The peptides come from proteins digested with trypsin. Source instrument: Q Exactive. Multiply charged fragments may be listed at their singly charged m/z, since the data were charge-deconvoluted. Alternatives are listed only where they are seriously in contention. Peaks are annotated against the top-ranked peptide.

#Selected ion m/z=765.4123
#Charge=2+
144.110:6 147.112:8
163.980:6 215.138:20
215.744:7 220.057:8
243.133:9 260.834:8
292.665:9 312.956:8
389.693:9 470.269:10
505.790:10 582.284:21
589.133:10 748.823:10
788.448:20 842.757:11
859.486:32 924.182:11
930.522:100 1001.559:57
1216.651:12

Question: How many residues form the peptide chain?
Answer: Residue count: 15.

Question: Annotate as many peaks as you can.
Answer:
* 147.112 = y1
* 788.448 = y7
* 859.486 = y8
* 930.522 = y9
* 1001.559 = y10
* 1216.651 = y12
* 243.133 = b2
* 582.284 = b6-H2O
* 215.138 = a2

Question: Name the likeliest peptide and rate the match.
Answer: ELASQAAAEANTLLK
Conf.: 99%
Alternative assignments: none found

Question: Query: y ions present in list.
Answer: y1, y7, y8, y9, y10 and y12.

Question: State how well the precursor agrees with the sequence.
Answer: With a calculated m/z of 765.4121, the error comes to +0.2 ppm.

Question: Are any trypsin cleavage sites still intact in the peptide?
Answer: There are none.